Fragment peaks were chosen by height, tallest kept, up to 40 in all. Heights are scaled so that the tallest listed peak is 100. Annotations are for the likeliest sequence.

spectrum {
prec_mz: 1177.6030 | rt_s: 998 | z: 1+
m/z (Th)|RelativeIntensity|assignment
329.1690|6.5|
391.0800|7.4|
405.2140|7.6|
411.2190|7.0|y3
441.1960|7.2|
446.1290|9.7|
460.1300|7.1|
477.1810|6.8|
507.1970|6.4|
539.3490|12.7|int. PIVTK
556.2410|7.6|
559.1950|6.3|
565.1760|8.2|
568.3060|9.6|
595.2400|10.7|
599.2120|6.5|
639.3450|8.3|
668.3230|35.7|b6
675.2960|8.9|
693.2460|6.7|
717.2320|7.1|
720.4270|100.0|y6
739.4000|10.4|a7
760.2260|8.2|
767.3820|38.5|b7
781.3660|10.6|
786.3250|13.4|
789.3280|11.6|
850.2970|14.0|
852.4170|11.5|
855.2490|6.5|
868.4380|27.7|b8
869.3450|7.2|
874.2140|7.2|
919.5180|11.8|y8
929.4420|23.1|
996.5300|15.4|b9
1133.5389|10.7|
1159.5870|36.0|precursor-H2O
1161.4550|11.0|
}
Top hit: EEAQPIVTKY
Confidence: very strong, 99%
Modifications: none | Chemical formula: C53H84N12O18 | Monoisotopic mass: 1176.6027 Da | Precursor error: -5.9 ppm | Matched intensity: 52% | Cleavages seen: 6 of 9 | Organism: Homo sapiens

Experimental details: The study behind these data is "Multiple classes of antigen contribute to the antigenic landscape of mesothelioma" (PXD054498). Species of origin: Homo sapiens. Sample details: material: pleural effusion cells; clinical group: epithelioid malignant pleural mesothelioma; extract: HLA class I peptides (W6/32 immunoprecipitation). No protease was used to prepare these peptides. Instrument used: Bruker Daltonics timsTOF series.